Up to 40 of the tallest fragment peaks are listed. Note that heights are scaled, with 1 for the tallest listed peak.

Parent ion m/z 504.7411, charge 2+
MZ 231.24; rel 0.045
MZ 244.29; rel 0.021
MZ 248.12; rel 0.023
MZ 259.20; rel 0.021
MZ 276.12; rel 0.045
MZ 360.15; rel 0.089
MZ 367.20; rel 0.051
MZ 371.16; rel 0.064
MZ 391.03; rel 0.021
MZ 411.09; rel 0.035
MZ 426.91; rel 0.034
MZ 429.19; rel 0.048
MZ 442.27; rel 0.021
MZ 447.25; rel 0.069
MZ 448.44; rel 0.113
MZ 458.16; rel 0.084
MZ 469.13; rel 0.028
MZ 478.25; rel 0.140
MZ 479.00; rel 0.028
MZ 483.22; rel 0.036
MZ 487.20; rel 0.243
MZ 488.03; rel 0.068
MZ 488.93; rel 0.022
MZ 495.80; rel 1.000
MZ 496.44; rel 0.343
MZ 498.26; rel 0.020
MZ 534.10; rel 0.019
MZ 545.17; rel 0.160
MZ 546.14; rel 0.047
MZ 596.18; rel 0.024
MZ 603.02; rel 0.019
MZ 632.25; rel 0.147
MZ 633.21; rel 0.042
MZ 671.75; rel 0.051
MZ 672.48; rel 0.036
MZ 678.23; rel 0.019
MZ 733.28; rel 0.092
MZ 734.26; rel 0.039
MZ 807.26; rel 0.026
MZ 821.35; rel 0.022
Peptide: QFTSSSSMK[+6.0201] [99%]
Modified residues: a heavy SILAC label on K9
Calculated monoisotopic mass: 1007.4689 Da
Error: -1.3 ppm
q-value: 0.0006
Neutral mass: 1007.468 Da
Order not shown by the fragments: Q1-F2, S7-K9
What each peak is:
MZ 231.24; rel 0.045; label unassigned
MZ 244.29; rel 0.021; label unassigned
MZ 248.12; rel 0.023; label a2
MZ 259.20; rel 0.021; label b2-NH3
MZ 276.12; rel 0.045; label b2
MZ 360.15; rel 0.089; label b3-NH3
MZ 367.20; rel 0.051; label y7++
MZ 371.16; rel 0.064; label y3
MZ 391.03; rel 0.021; label unassigned
MZ 411.09; rel 0.035; label unassigned
MZ 426.91; rel 0.034; label unassigned
MZ 429.19; rel 0.048; label unassigned
MZ 442.27; rel 0.021; label unassigned
MZ 447.25; rel 0.069; label unassigned
MZ 448.44; rel 0.113; label unassigned
MZ 458.16; rel 0.084; label y4
MZ 469.13; rel 0.028; label unassigned
MZ 478.25; rel 0.140; label unassigned
MZ 479.00; rel 0.028; label unassigned
MZ 483.22; rel 0.036; label unassigned
MZ 487.20; rel 0.243; label unassigned
MZ 488.03; rel 0.068; label unassigned
MZ 488.93; rel 0.022; label unassigned
MZ 495.80; rel 1.000; label p-H2O++
MZ 496.44; rel 0.343; label unassigned
MZ 498.26; rel 0.020; label unassigned
MZ 534.10; rel 0.019; label b5-NH3
MZ 545.17; rel 0.160; label y5
MZ 546.14; rel 0.047; label y5 M+1
MZ 596.18; rel 0.024; label unassigned
MZ 603.02; rel 0.019; label unassigned
MZ 632.25; rel 0.147; label y6
MZ 633.21; rel 0.042; label y6 M+1
MZ 671.75; rel 0.051; label unassigned
MZ 672.48; rel 0.036; label unassigned
MZ 678.23; rel 0.019; label unassigned
MZ 733.28; rel 0.092; label y7
MZ 734.26; rel 0.039; label y7 M+1
MZ 807.26; rel 0.026; label unassigned
MZ 821.35; rel 0.022; label unassigned

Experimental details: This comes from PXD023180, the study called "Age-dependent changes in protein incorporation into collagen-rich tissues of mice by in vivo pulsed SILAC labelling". This one is from Mus musculus. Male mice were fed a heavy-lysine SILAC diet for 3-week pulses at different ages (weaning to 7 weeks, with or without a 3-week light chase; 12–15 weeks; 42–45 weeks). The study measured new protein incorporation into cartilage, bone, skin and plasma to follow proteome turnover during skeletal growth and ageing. Recorded for this sample: treatment: pulsed SILAC heavy lysine diet. The protease used was trypsin. Fragmentation used: CID. Fragments were measured at unit resolution, so match them within 0.5 m/z.